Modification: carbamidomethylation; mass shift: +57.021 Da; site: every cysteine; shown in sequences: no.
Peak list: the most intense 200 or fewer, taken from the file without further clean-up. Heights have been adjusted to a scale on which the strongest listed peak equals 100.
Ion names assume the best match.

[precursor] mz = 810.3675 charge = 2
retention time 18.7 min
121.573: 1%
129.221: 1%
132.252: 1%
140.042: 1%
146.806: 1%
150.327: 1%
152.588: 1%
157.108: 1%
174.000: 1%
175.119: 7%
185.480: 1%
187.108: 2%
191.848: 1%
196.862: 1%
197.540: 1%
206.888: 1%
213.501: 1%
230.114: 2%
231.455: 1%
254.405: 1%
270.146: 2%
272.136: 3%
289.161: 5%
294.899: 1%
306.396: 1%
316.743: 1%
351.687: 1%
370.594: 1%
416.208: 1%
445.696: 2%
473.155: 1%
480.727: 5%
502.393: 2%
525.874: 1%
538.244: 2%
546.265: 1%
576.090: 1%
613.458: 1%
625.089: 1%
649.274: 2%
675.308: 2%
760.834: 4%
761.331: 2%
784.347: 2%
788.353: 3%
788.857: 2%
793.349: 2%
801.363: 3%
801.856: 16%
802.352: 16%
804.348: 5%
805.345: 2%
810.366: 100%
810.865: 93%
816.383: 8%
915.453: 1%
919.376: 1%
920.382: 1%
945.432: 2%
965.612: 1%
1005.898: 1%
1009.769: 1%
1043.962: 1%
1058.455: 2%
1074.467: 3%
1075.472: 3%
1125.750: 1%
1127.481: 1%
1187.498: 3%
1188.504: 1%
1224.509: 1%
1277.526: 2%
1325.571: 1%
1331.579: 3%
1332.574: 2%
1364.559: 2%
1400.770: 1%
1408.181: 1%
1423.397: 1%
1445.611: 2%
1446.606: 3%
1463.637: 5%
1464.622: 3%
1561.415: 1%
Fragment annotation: 157.108 y1-H2O, 175.119 y1, 187.108 internal VS, 230.114 internal TQ, 272.136 y2-NH3, 289.161 y2, 546.265 y4, 675.308 y5, 801.363 p-H2O++, 801.856 p-NH3++, 802.352 p-NH3++ 13C, 804.348 y6, 805.345 y6 13C, 810.366 p++, 810.865 p++ 13C, 816.383 b7, 919.376 y7, 920.382 y7 13C, 945.432 b8, 1074.467 b9, 1075.472 b9 13C, 1277.526 y10, 1331.579 b11, 1332.574 b11 13C, 1364.559 y11, 1445.611 b12, 1446.606 y12-NH3, 1463.637 y12
Top candidate: RVSTQEDEEQENR
ID confidence: 99%
Not ruled out: none close
Mods: none
Elemental formula: C62H102N22O29
Share of listed intensity explained: 77%
From protein: Myomesin-2 (MYOM2, P54296)
Residues: 74-86
Protein's organism: Homo sapiens

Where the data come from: The sample derives from Homo sapiens. Recorded for this sample: clinical group: histologically normal; time: adult; material: heart; extract: basic reversed-phase peptide fractionation; method: basic reversed-phase fractionation, LTQ Orbitrap Elite; fraction: 22. The proteins had been digested by trypsin. Fragment ions were generated by HCD.